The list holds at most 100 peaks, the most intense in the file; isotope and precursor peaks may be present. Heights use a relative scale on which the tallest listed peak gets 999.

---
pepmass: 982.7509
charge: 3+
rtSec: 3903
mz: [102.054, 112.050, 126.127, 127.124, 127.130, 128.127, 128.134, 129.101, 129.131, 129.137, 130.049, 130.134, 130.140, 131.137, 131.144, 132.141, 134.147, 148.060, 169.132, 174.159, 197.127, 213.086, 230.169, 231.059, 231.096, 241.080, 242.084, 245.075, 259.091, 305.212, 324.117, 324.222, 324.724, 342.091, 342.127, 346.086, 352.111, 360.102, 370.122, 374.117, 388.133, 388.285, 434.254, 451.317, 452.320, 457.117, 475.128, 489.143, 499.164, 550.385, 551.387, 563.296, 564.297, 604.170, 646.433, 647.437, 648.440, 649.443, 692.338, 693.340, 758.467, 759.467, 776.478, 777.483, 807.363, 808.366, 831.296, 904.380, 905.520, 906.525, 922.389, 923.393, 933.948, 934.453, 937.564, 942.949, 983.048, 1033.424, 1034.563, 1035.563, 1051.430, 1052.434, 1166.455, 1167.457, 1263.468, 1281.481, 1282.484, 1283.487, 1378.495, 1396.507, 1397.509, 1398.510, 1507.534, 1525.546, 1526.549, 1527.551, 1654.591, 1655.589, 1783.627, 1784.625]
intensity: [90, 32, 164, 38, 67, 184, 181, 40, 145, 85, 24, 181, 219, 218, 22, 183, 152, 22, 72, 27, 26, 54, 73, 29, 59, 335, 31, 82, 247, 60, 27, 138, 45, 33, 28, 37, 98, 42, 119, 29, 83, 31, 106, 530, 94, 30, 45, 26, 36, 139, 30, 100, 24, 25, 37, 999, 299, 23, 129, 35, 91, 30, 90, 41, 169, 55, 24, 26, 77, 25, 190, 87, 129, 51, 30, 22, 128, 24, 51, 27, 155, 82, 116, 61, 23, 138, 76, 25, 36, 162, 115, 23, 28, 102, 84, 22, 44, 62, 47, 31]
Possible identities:
#1 (tmtpro)-EEEDDEDDDEEEEEEEPVK(tmtpro) 99%
PTMs: a TMTpro tag on the N-terminus and a TMTpro tag on K19; Elemental formula: C107[13C]14H182N22[15N]4O58; Precursor error: -4.5 ppm; Cleavages seen: 18 of 18; Neutral mass: 2945.231 Da; Termini: one end was not made by the enzyme; Residues the ladder does not order: none
Peak assignments: 451.317 is y1; 550.385 is y2; 647.437 is y3; 324.222 is y3++; 776.478 is y4; 905.520 is y5; 1034.563 is y6; 434.254 is b1; 563.296 is b2; 692.338 is b3; 807.363 is b4; 922.389 is b5; 1051.430 is b6; 1166.455 is b7; 1281.481 is b8; 1396.507 is b9; 1525.546 is b10; 1654.591 is b11; 1783.627 is b12; 758.467 is y4-H2O; 904.380 is b5-H2O; 1033.424 is b6-H2O; 1263.468 is b8-H2O; 1378.495 is b9-H2O; 1507.534 is b10-H2O; 169.132 is int. PV-CO; 197.127 is int. PV; 231.059 is int. DD; 231.096 is int. EE-CO; 241.080 is int. EE-H2O; 245.075 is int. ED; 259.091 is int. EE; 342.091 is int. EDD-H2O; 346.086 is int. DDD; 360.102 is int. EDD; 370.122 is int. EEE-H2O; 374.117 is int. EED; 388.133 is int. EEE; 475.128 is int. DDED; 489.143 is int. EEDD; 102.054 is Imm-E; 305.212 is whole tag; 126.127 is reporter; 127.124 is reporter; 127.130 is reporter; 128.127 is reporter; 128.134 is reporter; 129.131 is reporter; 129.137 is reporter; 130.134 is reporter; 130.140 is reporter; 131.137 is reporter; 131.144 is reporter; 132.141 is reporter; 134.147 is reporter; 242.084 is int. EE-H2O iso1; 324.724 is y3++ iso1; 452.320 is y1 iso1; 551.387 is y2 iso1; 564.297 is b2 iso1; 648.440 is y3 iso1; 649.443 is y3 iso2; 693.340 is b3 iso1; 759.467 is y4-H2O iso1; 777.483 is y4 iso1; 808.366 is b4 iso1; 906.525 is y5 iso1; 923.393 is b5 iso1; 1035.563 is y6 iso1; 1052.434 is b6 iso1; 1167.457 is b7 iso1; 1282.484 is b8 iso1; 1283.487 is b8 iso2; 1397.509 is b9 iso1; 1398.510 is b9 iso2; 1526.549 is b10 iso1; 1527.551 is b10 iso2; 1655.589 is b11 iso1; 1784.625 is b12 iso1

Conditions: Sample details: fraction: 1. The peptides come from proteins digested with trypsin. Ions fragmented via HCD.